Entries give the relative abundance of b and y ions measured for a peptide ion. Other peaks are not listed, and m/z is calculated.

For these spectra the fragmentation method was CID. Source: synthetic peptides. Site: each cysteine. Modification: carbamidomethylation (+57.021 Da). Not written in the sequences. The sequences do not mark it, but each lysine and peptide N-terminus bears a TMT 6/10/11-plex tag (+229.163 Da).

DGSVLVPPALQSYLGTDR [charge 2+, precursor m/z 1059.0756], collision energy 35
345.197,2 [b1]|402.219,1 [b2]|489.251,9 [b3]|561.299,2 [y5]|588.319,20 [b4]|701.403,50 [b5]|800.472,56 [b6]|811.394,1 [y7]|939.453,1 [y8]|1123.574,3 [y10]|
1220.627,4 [y11]|1317.680,100 [y12]|1416.748,10 [y13]|1529.832,6 [y14]|1628.901,1 [y15]|1772.954,2 [y17]|1943.032,2 [b17]

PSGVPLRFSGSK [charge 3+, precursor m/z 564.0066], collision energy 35
188.642,5 [y1^2]|232.158,1 [y2^2]|327.223,1 [b1]|376.276,23 [y1]|377.718,4 [y5^2]|414.255,12 [b2]|455.769,10 [y6^2]|463.308,15 [y2]|468.795,55 [b7^2]|471.276,28 [b3]|
512.311,5 [y7^2]|520.329,48 [y3]|542.329,100 [b8^2]|570.345,56 [b4]|585.845,6 [b9^2]|607.361,46 [y4]|610.372,11 [y9^2]|614.356,6 [b10^2]|638.882,30 [y10^2]|657.872,9 [b11^2]|
667.398,51 [b5]|682.398,24 [y11^2]|754.430,64 [y5]|780.482,19 [b6]|936.583,1 [b7]|1120.668,4 [y8]

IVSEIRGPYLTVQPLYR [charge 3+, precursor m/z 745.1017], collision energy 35
343.254,5 [b1]|442.323,4 [b2]|464.295,11 [b6^2]|492.806,3 [b7^2]|529.355,4 [b3]|548.319,8 [y4]|576.824,2 [y9^2]|622.864,2 [b9^2]|658.397,38 [b4]|676.378,5 [y5]|
679.406,3 [b10^2]|731.912,2 [y12^2]|771.481,6 [b5]|775.446,3 [y6]|779.464,11 [b12^2]|788.454,100 [y13^2]|843.493,33 [b13^2]|852.975,2 [y14^2]|876.494,7 [y7]|892.019,3 [b14^2]|
896.491,10 [y15^2]|927.582,1 [b6]|946.025,24 [y16^2]|948.561,4 [b15^2]|989.578,4 [y8]|1030.093,6 [b16^2]|1249.694,2 [y10]|1306.715,7 [y11]

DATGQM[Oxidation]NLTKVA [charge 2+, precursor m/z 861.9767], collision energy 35
345.197,29 [b1]|647.429,14 [y4]|702.362,14 [b5]|767.919,57 [b10^2]|817.453,100 [b11^2]

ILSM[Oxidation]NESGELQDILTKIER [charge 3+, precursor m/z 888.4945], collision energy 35
343.254,33 [b1]|456.338,17 [b2]|551.363,100 [y7^2]|729.448,50 [y10^2]|774.503,17 [y4]|822.480,17 [y12^2]|865.996,83 [y13^2]|875.551,17 [y5]|1020.523,50 [b7]|1104.573,33 [y17^2]|
1161.115,50 [y18^2]|1206.587,17 [b9]|1216.746,17 [y8]|1245.182,50 [b18^2]|1562.757,17 [b12]